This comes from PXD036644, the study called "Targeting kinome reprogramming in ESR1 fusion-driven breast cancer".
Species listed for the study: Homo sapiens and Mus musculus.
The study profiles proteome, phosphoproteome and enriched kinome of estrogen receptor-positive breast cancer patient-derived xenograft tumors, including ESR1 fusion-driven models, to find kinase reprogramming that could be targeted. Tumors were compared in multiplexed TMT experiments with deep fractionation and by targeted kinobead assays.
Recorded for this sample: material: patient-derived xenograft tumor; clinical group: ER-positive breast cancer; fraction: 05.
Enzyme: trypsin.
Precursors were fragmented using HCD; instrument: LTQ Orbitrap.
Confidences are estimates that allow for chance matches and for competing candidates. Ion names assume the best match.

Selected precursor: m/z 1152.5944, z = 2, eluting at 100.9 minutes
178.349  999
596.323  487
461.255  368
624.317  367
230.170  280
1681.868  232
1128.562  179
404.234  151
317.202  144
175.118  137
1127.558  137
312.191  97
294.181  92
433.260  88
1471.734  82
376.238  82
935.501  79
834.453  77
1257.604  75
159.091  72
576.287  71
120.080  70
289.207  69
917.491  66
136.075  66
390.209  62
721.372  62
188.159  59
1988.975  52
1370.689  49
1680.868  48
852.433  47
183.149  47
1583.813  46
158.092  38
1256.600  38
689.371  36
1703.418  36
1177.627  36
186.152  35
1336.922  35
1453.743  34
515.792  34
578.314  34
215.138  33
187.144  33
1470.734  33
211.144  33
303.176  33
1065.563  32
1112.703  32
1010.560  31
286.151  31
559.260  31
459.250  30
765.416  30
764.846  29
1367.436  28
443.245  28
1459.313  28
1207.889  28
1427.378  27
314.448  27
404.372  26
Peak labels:
Imm-F 120.080
Imm-Y 136.075
y1-NH3 158.092
Imm-W 159.091
y1 175.118
internal-PL-CO 183.149
internal-LT-CO 187.144
internal-PL 211.144
internal-LT 215.138
cleaved tag 230.170
y3-NH3 286.151
a1 289.207
internal-PLT-H2O 294.181
y3 303.176
internal-PLT 312.191
b1 317.202
a2 376.238
y4 390.209
b2 404.234
a3 433.260
b3-H2O 443.245
b3 461.255
y5-NH3 559.260
y5 576.287
a4 596.323
b4 624.317
y6 689.371
b5 721.372
b6 834.453
y7 852.433
b7-H2O 917.491
b7 935.501
y10 1127.558
y10+i 1128.562
b9 1177.627
y11 1256.600
y13 1470.734
y14 1583.813
y15 1680.868
Sequence: [TMT6plex]-SSGYPLTIEGFAYLWSGAR, probability 99%
Modified residues: a TMT 6/10/11-plex tag on the N-terminus
Elemental formula: C105[13C]4H159N24[15N]O30
Calculated mass: 2303.1789 Da
Error: -2.0 ppm
Share of listed intensity explained: 65%
Residues the ladder does not order: G10-A12, G17-A18